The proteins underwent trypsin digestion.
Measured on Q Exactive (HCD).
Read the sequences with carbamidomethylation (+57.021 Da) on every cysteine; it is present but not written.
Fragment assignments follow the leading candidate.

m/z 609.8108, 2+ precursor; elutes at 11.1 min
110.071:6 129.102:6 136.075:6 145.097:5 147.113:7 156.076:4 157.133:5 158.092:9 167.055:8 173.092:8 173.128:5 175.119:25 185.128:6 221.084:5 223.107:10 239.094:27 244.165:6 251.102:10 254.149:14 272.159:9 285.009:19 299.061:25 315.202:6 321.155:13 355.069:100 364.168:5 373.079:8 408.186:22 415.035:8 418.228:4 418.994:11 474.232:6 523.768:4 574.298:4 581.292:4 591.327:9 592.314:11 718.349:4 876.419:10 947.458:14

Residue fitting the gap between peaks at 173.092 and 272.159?
The step is 99.067; valine (V) has residue mass 99.068 and matches it.

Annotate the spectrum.
110.071 is Imm-H, 129.102 is y1-H2O, 136.075 is Imm-Y, 145.097 is a2, 147.113 is y1, 173.092 is b2, 244.165 is y2, 254.149 is b3-H2O, 272.159 is b3, 418.228 is y4, 474.232 is y9++, 523.768 is y10++, 581.292 is y5, 718.349 is y6, 876.419 is y8, 947.458 is y9

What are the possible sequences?
* ATVAGTHYSSPK (confident, 99%)

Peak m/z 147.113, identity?
What appears at m/z 147.113 is y1, namely the last residue (K), charge 1+.

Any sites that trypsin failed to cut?
No missed cleavages.

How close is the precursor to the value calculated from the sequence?
The deviation from the calculated m/z of 609.8093 is +2.5 ppm.

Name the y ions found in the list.
y1, y2, y4, y5, y6, y8, y9 and y10.